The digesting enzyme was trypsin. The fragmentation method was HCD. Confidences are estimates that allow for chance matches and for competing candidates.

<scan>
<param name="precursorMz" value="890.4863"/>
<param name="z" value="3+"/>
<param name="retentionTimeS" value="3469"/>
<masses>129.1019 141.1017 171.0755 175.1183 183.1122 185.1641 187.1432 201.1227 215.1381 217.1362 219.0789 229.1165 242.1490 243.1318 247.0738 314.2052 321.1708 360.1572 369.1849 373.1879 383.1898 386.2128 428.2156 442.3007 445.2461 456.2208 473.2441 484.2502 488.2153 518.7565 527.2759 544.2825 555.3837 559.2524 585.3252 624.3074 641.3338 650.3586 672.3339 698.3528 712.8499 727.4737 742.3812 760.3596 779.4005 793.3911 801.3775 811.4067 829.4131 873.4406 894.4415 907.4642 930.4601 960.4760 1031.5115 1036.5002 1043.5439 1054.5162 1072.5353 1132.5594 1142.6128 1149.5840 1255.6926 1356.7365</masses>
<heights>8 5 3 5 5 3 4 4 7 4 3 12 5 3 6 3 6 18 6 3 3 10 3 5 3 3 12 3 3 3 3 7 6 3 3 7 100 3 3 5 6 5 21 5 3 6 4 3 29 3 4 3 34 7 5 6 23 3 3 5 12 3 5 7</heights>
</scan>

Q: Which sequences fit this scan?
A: IDMLQAEVTALKTLVITSTPASPNR, secure

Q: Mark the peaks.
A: 175.1183 is y1, 386.2128 is y3, 544.2825 is y5, 641.3338 is y6, 321.1708 is y6(2+), 742.3812 is y7, 829.4131 is y8, 930.4601 is y9, 1043.5439 is y10, 1142.6128 is y11, 1255.6926 is y12, 1356.7365 is y13, 229.1165 is b2, 360.1572 is b3, 473.2441 is b4, 672.3339 is b6, 801.3775 is b7, 1072.5353 is b10, 369.1849 is y3-NH3, 456.2208 is y4-NH3, 624.3074 is y6-NH3, 811.4067 is y8-H2O, 1054.5162 is b10-H2O, 201.1227 is a2, 445.2461 is a4, 187.1432 is int(TL-CO), 215.1381 is int(TL), 219.0789 is int(DM-CO), 242.1490 is int(LQ), 247.0738 is int(DM), 314.2052 is int(TLV), 373.1879 is int(MLQ), 428.2156 is int(QAEV), 442.3007 is int(KTLV), 488.2153 is int(DMLQ)

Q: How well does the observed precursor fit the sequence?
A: The calculated m/z equals 890.4896; accordingly, the error equals -3.7 ppm.

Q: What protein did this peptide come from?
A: Guanine nucleotide exchange factor for Rab-3A (RAB3IL1, Q8TBN0), residues 147 to 171.

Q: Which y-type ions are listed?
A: y1, y3, y5, y6, y7, y8, y9, y10, y11, y12 and y13.